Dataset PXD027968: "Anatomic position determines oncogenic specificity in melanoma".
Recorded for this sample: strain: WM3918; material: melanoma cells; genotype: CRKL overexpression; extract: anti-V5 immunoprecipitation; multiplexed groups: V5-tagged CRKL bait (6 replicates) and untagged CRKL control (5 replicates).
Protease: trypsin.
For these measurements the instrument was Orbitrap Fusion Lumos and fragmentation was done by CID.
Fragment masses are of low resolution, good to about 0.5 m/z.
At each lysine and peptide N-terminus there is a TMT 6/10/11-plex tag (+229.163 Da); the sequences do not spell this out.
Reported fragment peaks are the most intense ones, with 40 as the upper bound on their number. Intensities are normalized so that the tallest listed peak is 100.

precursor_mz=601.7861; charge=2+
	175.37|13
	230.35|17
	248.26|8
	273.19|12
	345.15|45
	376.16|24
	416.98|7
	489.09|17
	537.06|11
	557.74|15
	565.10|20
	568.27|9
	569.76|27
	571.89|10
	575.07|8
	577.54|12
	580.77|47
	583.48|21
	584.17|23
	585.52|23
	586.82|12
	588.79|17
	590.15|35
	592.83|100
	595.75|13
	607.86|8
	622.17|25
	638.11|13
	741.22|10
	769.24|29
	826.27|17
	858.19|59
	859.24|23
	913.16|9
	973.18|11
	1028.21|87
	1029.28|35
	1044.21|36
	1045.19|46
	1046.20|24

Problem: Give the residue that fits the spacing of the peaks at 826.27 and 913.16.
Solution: For a gap of 86.89, the match is serine (S), with residue mass 87.03.

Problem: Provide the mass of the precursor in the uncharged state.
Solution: Subtract 1.00728 from the m/z and multiply the result by 2: 1201.558 Da.

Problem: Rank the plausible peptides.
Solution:
1. DGYGFGSDR - 0.99

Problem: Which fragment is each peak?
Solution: prec-H2O++ at 592.83, b8 at 1028.21, y8 at 858.19, b1 at 345.15, b8 iso1 at 1029.28, b5 at 769.24, b4 at 622.17, y8 iso1 at 859.24, b3 at 565.10, b6 at 826.27, y6 at 638.11, a3 at 537.06, a5 at 741.22, b7 at 913.16, y4-NH3 at 416.98

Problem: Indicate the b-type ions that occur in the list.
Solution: b1, b3, b4, b5, b6, b7 and b8.